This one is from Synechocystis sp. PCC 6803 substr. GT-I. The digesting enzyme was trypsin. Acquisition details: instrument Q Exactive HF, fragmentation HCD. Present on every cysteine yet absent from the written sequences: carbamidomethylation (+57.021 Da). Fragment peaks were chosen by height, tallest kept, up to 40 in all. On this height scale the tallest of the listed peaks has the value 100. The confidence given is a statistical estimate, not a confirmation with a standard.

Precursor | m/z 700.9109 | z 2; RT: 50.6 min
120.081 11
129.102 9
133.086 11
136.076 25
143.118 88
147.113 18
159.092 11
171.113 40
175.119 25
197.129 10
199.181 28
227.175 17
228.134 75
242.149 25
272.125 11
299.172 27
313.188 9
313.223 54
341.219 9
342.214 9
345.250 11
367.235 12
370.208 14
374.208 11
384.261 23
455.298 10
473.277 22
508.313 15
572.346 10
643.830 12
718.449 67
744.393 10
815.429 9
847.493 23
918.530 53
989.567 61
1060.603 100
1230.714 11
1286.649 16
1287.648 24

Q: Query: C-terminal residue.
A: Lysine, symbol K.

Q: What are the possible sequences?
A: {"GLGIAAAEPLYVVK": "99%"}

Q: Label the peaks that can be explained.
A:
1060.603,y10
143.118,a2
228.134,b3
718.449,y6
989.567,y9
313.223,a4
918.530,y8
171.113,b2
136.076,imm Y
242.149,int(GIA)
847.493,y7
473.277,int(PLYV)
147.113,y1
508.313,y4
374.208,int(PLY)
345.250,y3
1230.714,y12
272.125,int(AAE)
572.346,int(PLYVV)
341.219,b4
313.188,int(GIAA)
129.102,y1-H2O

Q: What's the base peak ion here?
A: m/z 1060.603 represents y10, namely the last 10 residues (AAAEPLYVVK), charge 1+.

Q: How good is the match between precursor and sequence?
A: The calculated value is m/z 700.9110, and the resulting error is -0.2 ppm.

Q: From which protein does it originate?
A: tRNA-specific 2-thiouridylase MnmA (mnmA, P73755), residues 241 to 254.

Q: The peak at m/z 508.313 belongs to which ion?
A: At m/z 508.313: y4, corresponding to the last 4 residues (YVVK), charge 1+.